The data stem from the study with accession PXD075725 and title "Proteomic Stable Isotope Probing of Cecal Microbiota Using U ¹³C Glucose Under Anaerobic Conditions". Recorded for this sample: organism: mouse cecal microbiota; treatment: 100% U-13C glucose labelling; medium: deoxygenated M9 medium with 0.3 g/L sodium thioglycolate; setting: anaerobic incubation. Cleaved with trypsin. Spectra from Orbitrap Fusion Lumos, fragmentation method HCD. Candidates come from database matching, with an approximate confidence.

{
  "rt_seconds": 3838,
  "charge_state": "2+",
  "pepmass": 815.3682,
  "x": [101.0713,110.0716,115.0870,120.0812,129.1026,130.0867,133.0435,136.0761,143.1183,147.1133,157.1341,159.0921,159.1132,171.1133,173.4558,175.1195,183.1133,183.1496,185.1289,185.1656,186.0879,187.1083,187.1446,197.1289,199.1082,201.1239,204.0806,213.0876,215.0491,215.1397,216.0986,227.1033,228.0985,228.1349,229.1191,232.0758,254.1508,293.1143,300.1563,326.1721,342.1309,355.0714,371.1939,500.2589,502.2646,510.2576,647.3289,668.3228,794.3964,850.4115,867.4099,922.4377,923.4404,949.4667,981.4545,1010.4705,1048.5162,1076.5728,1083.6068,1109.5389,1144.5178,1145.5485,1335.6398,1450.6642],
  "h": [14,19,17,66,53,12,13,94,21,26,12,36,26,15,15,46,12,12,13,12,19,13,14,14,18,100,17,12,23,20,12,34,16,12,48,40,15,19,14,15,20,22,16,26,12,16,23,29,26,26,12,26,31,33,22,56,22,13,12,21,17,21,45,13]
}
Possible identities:
#1 DLADAYNDLEAYEK | 98%
Mods: none | Monoisotopic mass: 1628.7206 Da | Precursor mass error: +0.8 ppm | Explained intensity: 27% | Bonds covered: 7 of 13 | Order taken from the database: D1-L2, D4-A5, D8-E10, A11-E13
Assigned peaks: 129.1026 y1-H2O; 130.0867 y1-NH3; 136.0761 immonium Y; 147.1133 y1; 201.1239 a2; 229.1191 b2; 300.1563 b3; 371.1939 internal LADA; 510.2576 y4; 867.4099 y7; 981.4545 y8; 1144.5178 y9